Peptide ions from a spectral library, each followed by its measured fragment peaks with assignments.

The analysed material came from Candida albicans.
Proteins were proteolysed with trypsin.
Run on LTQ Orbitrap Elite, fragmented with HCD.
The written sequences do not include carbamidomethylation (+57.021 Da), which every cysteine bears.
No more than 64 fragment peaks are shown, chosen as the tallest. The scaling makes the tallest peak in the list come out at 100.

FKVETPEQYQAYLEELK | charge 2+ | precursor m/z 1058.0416
(110.072 10.5%)
(120.082 23.3%) F immonium
(129.103 100.0%) y(1)-H2O
(130.087 9.5%) y(1)-NH3
(136.077 21.7%) Y immonium
(147.114 21.9%) y(1)
(175.120 16.9%)
(183.150 5.6%)
(185.129 7.6%)
(197.129 6.1%)
(201.124 9.0%) VE-CO internal
(215.140 7.9%) LE-CO internal
(227.140 5.7%)
(229.120 10.4%) VE internal
(240.135 8.1%)
(243.135 5.6%) LE internal
(244.167 5.8%)
(256.167 13.2%)
(260.199 14.2%) y(2)
(276.173 36.0%) b(2)
(292.132 7.6%) QY internal
(301.189 13.9%)
(322.189 7.1%)
(330.170 6.8%) VET internal
(355.164 19.9%) PEQ internal
(357.227 12.2%) b(3)-H2O
(371.234 8.0%) y(3)-H2O
(372.180 6.0%) LEE internal
(375.242 25.3%) b(3)
(385.211 11.4%)
(414.275 6.3%)
(440.254 6.9%)
(457.280 6.7%)
(458.265 9.6%) KVET internal
(468.250 6.1%)
(484.328 10.7%)
(486.264 17.6%) b(4)-H2O
(502.230 5.9%)
(504.285 8.7%) b(4)
(515.321 6.6%)
(518.287 7.6%) y(4)
(587.320 12.0%) b(5)-H2O
(605.330 13.1%) b(5)
(631.372 10.3%) y(5)
(717.324 7.1%) PEQYQA internal
(756.375 5.8%)
(794.433 12.9%) y(6)
(865.470 9.2%) y(7)
(881.391 7.2%)
(985.493 7.5%)
(993.520 7.0%) y(8)
(994.506 7.2%)
(1012.576 5.6%)
(1049.495 6.9%)
(1060.505 33.9%)
(1122.548 7.8%) b(9)
(1156.580 8.8%) y(9)
(1284.665 7.0%) y(10)
(1510.754 47.8%) y(12)
(1611.782 13.7%) y(13)
(1740.809 6.8%) y(14)
(1741.795 12.0%)
(1839.840 7.2%)
(1840.880 6.7%)
Match confidence: almost certain

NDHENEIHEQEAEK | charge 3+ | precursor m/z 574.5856
(102.056 16.0%) E immonium
(110.072 100.0%) H immonium
(129.103 60.8%) y(1)-H2O
(130.087 39.3%) y(1)-NH3
(138.907 13.1%)
(140.904 8.2%)
(147.113 58.6%) y(1)
(173.129 7.8%)
(175.120 6.4%)
(187.109 6.6%)
(196.866 23.1%)
(198.863 16.8%)
(201.124 25.2%)
(206.895 15.5%)
(208.892 7.5%)
(216.924 21.3%)
(234.146 10.5%)
(240.136 11.4%)
(243.134 7.3%)
(254.825 30.6%)
(256.822 26.1%)
(258.146 27.3%) y(2)-H2O
(258.819 8.1%)
(264.854 14.2%)
(267.109 10.6%)
(276.157 32.9%) y(2)
(300.192 16.6%)
(347.193 9.4%) y(3)
(349.127 8.3%) b(3)-H2O
(367.136 8.3%) b(3)
(375.227 22.2%)
(389.242 6.9%)
(429.237 7.8%)
(435.703 13.0%) y(7)(2+)
(440.182 6.2%)
(458.239 8.9%)
(496.215 26.9%)
(498.230 10.4%) y(12)(3+)
(511.731 8.1%)
(514.715 11.9%)
(515.218 12.4%)
(517.275 12.5%)
(530.235 12.0%)
(536.244 10.1%)
(536.908 6.9%)
(538.239 8.3%)
(545.240 61.4%)
(546.684 6.1%)
(557.339 6.3%)
(557.719 10.6%)
(569.246 11.1%)
(577.299 12.1%)
(604.295 7.1%) y(5)
(610.222 6.4%) b(5)
(623.280 7.5%)
(623.761 7.5%) b(10)(2+)
(679.772 11.0%) b(11)-NH3(2+)
(688.285 8.1%) b(11)(2+)
(724.295 6.6%)
(733.340 17.8%) y(6)
(739.267 18.9%) b(6)
(852.357 11.7%) b(7)
(870.400 13.2%) y(7)
(1026.351 7.9%)
Match confidence: almost certain